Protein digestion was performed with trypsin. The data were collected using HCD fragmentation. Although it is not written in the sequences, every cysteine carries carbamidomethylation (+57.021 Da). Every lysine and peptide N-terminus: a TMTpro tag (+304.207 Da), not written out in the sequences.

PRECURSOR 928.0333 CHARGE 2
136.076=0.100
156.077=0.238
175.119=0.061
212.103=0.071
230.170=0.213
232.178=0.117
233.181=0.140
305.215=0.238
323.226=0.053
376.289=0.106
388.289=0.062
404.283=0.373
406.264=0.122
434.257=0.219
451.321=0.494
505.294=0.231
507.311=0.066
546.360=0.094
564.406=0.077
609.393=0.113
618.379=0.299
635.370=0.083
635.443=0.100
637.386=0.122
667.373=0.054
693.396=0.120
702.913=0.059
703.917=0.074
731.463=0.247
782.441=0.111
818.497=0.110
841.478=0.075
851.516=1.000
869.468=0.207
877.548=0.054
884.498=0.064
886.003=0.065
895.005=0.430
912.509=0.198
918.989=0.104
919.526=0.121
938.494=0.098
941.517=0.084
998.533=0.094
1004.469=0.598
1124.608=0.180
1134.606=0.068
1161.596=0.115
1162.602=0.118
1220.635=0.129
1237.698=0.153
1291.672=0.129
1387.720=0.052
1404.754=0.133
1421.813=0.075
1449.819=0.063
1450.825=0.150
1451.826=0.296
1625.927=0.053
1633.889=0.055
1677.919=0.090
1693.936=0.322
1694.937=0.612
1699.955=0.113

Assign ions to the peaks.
{"305.215": "whole tag", "406.264": "a1+", "434.257": "b1+", "451.321": "y1+", "505.294": "b2+", "564.406": "y2+", "618.379": "b3+", "635.443": "y3+", "667.373": "y9-NH3++", "731.463": "b4+", "818.497": "b5+", "877.548": "y5+", "919.526": "p-NH3++", "1124.608": "y7+", "1220.635": "b8+", "1237.698": "y8+", "1291.672": "b9+", "1387.720": "b10-NH3+", "1404.754": "b10+", "1421.813": "y10+"}

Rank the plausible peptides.
EAILSCNQALK (0.99)

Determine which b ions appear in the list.
b1, b2, b3, b4, b5, b8, b9 and b10.

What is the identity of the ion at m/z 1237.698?
Ion y8+ is the peak at m/z 1237.698: the last 8 residues (LSCNQALK), charge 1+.